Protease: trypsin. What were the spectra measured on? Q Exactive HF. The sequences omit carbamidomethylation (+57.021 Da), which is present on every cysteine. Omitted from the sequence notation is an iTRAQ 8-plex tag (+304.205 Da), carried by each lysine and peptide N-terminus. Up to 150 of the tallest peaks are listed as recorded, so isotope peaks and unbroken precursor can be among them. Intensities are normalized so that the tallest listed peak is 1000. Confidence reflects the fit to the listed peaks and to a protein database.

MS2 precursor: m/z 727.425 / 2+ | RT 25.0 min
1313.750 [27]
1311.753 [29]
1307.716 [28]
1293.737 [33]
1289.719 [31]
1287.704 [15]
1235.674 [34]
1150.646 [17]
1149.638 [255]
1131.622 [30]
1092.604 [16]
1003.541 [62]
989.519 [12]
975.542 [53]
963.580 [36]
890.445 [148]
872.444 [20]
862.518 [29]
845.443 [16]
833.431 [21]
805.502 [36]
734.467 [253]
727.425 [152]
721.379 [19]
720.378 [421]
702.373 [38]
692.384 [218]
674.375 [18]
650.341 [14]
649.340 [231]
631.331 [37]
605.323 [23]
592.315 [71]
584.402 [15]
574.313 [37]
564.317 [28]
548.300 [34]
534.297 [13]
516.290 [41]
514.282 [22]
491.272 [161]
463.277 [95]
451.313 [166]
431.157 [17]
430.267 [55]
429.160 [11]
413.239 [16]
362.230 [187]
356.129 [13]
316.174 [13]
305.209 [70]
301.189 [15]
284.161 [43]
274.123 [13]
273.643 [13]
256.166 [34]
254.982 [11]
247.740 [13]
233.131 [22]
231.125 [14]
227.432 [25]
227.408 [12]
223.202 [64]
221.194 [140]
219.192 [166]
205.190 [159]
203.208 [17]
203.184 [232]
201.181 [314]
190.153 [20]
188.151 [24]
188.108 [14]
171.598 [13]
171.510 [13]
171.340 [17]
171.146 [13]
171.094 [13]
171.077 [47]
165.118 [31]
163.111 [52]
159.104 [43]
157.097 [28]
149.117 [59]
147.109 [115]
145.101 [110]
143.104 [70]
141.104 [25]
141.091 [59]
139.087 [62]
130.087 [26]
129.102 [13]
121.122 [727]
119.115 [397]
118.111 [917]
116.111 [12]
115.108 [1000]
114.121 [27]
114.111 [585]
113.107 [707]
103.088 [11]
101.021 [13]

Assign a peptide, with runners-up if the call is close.
GETGAP(+15.99)GLK
Match confidence: 90%

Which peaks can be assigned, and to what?
  113.107 tag reporter
  114.111 tag reporter
  114.121 tag reporter
  115.108 tag reporter
  116.111 tag reporter
  118.111 tag reporter
  119.115 tag reporter
  121.122 tag reporter
  284.161 int P(+15.99)GL
  305.209 cleaved tag
  362.230 b1
  451.313 y1
  463.277 a2
  491.272 b2
  564.317 a3
  574.313 b3-H2O
  592.315 b3
  631.331 b4-H2O
  649.340 b4
  650.341 b4 M+1
  692.384 a5
  702.373 b5-H2O
  720.378 b5
  721.379 b5 M+1
  727.425 p 2+
  734.467 y4
  805.502 y5
  833.431 b6
  862.518 y6
  872.444 b7-H2O
  890.445 b7
  963.580 y7
  1003.541 b8
  1092.604 y8

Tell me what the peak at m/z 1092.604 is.
That peak, m/z 1092.604, is y8: the last 8 residues (ETGAPGLK), charge 1+.

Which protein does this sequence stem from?
Collagen type III alpha 1 chain (A0A8C2PK95), residues 277 to 285; number of other genes with the same peptide: 1.

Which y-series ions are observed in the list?
y1, y4, y5, y6, y7 and y8.

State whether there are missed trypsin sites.
It has none.